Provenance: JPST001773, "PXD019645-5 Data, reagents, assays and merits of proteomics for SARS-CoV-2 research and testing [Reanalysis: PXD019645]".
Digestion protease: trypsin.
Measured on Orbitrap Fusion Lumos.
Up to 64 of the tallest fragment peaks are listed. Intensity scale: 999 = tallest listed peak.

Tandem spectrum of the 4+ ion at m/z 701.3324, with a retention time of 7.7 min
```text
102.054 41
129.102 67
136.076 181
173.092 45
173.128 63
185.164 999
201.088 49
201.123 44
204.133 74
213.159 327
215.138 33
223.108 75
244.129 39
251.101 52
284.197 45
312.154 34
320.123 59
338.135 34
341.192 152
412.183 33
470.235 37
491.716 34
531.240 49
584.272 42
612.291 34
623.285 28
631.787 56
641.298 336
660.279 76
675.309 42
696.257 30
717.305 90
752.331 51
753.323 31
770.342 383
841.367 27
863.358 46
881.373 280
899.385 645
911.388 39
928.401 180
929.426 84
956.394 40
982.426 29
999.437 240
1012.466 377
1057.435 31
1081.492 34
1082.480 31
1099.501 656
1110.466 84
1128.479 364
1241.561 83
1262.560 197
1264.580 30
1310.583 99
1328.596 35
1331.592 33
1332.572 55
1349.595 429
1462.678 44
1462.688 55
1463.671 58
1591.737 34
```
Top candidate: VIATDKDEGPNAEISYSIEEGNEHGK (near certain, 99%)
Elemental formula: C118H184N32O47; Intensity explained: 77%; Cleavages seen: 16 of 25
Annotated peaks:
- 204.133: y2
- 341.192: y3
- 470.235: y4
- 584.272: y5
- 641.298: y6
- 770.342: y7
- 899.385: y8
- 1012.466: y9
- 1099.501: y10
- 1262.560: y11
- 631.787: y11^2
- 1349.595: y12
- 675.309: y12^2
- 1462.678: y13
- 531.240: y14^3
- 213.159: b2
- 284.197: b3
- 1328.596: b25^2
- 129.102: y1-18
- 623.285: y6-18
- 752.331: y7-18
- 753.323: y7-17
- 881.373: y8-18
- 1082.480: y10-17
- 1331.592: y12-18
- 1332.572: y12-17
- 185.164: a2
- 173.092: int. AT
- 173.128: int. IS-28
- 201.088: int. AE
- 201.123: int. IS
- 223.108: int. SY-28
- 244.129: int. DK
- 251.101: int. SY
- 320.123: int. SYS-18
- 338.135: int. SYS
- 412.183: int. PNAE
- 102.054: immonium E
- 136.076: immonium Y
- 1463.671: y13 iso1